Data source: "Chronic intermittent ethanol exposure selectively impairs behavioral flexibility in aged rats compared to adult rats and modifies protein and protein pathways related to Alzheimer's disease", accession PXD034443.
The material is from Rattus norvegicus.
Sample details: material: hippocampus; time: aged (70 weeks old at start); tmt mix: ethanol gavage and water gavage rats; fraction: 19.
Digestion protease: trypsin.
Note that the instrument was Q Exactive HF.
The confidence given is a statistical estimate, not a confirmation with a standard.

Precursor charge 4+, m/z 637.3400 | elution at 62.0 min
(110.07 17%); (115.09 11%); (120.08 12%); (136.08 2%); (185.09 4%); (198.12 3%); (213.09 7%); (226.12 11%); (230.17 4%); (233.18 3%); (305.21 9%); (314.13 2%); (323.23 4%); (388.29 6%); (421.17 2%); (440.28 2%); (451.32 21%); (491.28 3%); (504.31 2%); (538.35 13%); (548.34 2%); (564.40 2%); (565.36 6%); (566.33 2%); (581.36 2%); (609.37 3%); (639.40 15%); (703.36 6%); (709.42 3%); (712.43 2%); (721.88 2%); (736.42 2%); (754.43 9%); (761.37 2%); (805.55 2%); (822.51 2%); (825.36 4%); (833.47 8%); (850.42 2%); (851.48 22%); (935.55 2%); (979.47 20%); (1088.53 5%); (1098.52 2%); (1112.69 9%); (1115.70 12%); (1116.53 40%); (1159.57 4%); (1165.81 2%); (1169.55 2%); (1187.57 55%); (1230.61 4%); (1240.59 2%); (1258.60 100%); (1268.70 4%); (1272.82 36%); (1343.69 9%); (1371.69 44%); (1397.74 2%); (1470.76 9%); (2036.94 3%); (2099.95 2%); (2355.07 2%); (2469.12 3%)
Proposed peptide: (+304.21)-PGEDFEHAALVPQPDTSK(+304.21)
Chance of being right: 99%
Alternative assignments: nothing close
Modified residues: a TMTpro tag on the N-terminus and a TMTpro tag on K18; Monoisotopic mass: 2545.3310 Da; Error: -0.0 ppm; Share of listed intensity explained: 76%; From protein: Microtubule-associated protein 2 (Map2, P15146); Position in protein: 188-205; Organism: Rattus norvegicus; Residues whose order the peaks leave open: P1-D4, P12-Q13
What each peak is:
110.07,immonium H
120.08,immonium F
185.09,internal PD-CO
198.12,internal PQ-CO
213.09,internal PD
226.12,internal PQ
305.21,tag ion
314.13,internal PDT
451.32,y1
538.35,y2
639.40,y3
703.36,b4
736.42,y4-H2O
754.43,y4
833.47,y5-H2O
850.42,b5
851.48,y5
979.47,b6
1088.53,a7
1098.52,b7-H2O
1116.53,b7
1159.57,a8
1169.55,b8-H2O
1187.57,b8
1230.61,a9
1240.59,b9-H2O
1258.60,b9
1343.69,a10
1371.69,b10
1470.76,b11